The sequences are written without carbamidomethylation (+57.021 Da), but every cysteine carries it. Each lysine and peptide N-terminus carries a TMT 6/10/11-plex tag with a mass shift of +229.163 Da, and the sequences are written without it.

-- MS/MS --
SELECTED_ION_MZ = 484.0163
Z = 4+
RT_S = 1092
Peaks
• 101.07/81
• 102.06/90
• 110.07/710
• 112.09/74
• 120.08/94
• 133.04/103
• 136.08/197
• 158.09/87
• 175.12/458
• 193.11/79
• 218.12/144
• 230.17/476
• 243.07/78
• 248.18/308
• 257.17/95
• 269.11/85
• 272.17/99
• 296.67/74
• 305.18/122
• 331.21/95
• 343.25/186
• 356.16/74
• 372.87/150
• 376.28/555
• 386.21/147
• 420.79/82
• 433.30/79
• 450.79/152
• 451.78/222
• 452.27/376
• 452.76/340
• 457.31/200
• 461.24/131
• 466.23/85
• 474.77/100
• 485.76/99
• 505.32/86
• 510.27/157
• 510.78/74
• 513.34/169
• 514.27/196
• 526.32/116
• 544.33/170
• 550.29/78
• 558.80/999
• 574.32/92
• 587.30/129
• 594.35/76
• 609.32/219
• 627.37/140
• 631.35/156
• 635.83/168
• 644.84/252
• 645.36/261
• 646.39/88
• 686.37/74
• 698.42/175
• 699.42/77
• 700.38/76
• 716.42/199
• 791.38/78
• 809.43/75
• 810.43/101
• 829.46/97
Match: INSTATPDQDREK, probability 0.99
Chemical formula: C75[13C]8H139N21[15N]2O29; Monoisotopic mass: 1932.0318 Da; Bonds covered: 11 of 12; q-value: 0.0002; Observed mass: 1932.036 Da; Residues whose order the peaks leave open: Q9-D10
Identified fragments: immonium Q (101.07), immonium E (102.06), immonium R-NH3 (112.09), intact tag (230.17), y3^2 (331.21), b1 (343.25), y7^3 (372.87), y1 (376.28), y5^2 (452.76), b2 (457.31), y2 (505.32), y6^2 (510.27), b3-H2O (526.32), b3 (544.33), y7-NH3^2 (550.29), y7^2 (558.80), y8^2 (609.32), b4-H2O (627.37), y9-H2O^2 (635.83), y9^2 (644.84), y10-H2O^2 (686.37), b5 (716.42)

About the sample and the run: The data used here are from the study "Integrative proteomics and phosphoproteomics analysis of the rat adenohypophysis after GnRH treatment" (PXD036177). Sample species: Rattus norvegicus. Experimental condition: material: adenohypophysis; multiplexed conditions: negative control and GnRH (gonadorelin) treated. Proteolysis: trypsin. Spectra were acquired by HCD fragmentation; the instrument was Q Exactive HF.